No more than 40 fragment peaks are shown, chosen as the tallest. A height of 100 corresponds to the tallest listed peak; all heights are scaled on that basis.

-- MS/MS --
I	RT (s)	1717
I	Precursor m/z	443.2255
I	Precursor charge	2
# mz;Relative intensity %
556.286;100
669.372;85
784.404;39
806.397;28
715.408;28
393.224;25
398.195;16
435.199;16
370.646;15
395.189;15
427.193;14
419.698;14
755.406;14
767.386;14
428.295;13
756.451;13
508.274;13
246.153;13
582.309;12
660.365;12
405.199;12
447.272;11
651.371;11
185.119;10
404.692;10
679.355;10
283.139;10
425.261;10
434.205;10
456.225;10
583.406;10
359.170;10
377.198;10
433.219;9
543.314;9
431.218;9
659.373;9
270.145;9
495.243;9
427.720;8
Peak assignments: 246.153 y2 +AR, 393.224 y3 +F, 556.286 y4 +Y, 669.372 y5 +L, 784.404 y6 +D
Call: TDLYFAR
How sure: 50%
Alternative assignments: TDIYFAR (prob. 50%)
The I/L forms fit the peaks equally well.

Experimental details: The analysed material came from Caulobacter vibrioides NA1000. Experimental condition: strain: NA1000; medium: PYE. The sample was digested using trypsin. Spectra were acquired on timsTOF Pro.